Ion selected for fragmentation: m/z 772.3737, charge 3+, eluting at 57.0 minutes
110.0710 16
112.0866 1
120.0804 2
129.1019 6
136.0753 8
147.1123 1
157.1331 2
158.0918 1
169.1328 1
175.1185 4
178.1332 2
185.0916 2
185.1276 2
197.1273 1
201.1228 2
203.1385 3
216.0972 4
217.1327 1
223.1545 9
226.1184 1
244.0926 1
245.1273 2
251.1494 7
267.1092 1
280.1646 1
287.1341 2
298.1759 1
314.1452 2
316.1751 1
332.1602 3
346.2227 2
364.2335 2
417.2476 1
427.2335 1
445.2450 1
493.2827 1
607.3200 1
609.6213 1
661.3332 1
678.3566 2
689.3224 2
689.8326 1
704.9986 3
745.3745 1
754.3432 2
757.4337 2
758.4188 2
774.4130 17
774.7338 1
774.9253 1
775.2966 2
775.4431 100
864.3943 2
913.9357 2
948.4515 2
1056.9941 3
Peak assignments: {"203.1385": "y2 +LA", "251.1494": "b2 +HI", "364.2335": "b3 +I", "607.3200": "b5 +EN", "678.3566": "b6 +A", "689.8326": "b12^2", "864.3943": "b15^2 +EYG", "913.9357": "b16^2 +V", "1056.9941": "b19^2 +SQA", "185.1276": "y2-18", "346.2227": "b3-18", "661.3332": "b6-17", "223.1545": "a2", "287.1341": "SQA internal", "110.0710": "H immonium", "136.0753": "Y immonium"}
Peptide matches:
- HIIENAKQDVDDEYGVSQALA - very high
Calculated monoisotopic mass: 2314.1077 Da
Error: -3.6 ppm
Protein match: SWI/SNF-related matrix-associated actin-dependent regulator of chromatin subfamily A member 4 (SMARCA4, P51532)
Organism: Homo sapiens
Measured neutral mass: 2314.099 Da
Specificity: one end was not made by the enzyme
Residues whose order the peaks leave open: H1-I2, E4-N5, K7-D12, E13-G15, S17-A19, L20-A21

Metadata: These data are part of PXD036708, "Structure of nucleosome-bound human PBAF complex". Organism(s): Homo sapiens. Sample details: strain: Expi293F; material: purified recombinant PBAF complex bound to acetylated nucleosome; treatment: DSS cross-linking with ADP-BeF3. The digestion used trypsin. MS/MS on Q Exactive, fragmentation by HCD.